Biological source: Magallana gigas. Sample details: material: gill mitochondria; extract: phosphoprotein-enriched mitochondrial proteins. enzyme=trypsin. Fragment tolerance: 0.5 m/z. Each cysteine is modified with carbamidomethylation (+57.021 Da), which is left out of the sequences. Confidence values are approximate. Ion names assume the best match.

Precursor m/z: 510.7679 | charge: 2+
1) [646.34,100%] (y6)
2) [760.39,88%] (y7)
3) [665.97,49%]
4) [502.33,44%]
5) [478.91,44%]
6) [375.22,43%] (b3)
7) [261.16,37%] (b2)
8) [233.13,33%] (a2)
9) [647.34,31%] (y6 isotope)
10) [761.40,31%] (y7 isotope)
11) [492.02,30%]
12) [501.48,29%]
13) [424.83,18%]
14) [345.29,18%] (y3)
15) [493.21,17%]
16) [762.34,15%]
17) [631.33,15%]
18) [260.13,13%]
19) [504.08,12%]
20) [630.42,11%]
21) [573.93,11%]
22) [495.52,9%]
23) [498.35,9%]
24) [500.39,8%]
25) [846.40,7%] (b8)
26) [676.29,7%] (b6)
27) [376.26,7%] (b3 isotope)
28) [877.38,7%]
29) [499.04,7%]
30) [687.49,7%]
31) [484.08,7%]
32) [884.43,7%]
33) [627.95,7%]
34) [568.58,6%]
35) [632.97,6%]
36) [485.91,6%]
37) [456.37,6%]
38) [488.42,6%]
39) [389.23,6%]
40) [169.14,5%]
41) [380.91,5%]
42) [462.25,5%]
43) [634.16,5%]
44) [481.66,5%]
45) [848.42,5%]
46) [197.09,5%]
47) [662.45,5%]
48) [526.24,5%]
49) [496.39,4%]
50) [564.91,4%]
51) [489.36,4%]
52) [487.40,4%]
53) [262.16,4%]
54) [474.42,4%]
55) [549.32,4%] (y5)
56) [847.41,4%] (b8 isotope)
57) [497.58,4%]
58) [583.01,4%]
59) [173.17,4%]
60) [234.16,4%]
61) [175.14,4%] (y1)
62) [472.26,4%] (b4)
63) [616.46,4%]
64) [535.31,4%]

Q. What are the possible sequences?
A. M[Oxidation]INPGFGIR
Probability: 0.99

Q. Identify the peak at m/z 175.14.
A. What appears at m/z 175.14 is y1, namely the last residue (R), charge 1+.

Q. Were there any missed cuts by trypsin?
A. It has none.

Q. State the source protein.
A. Glutamate receptor-interacting protein 1 (CGI_10026499, K1S0N3), residues 1044 to 1052; it is shared, with other genes numbering 1.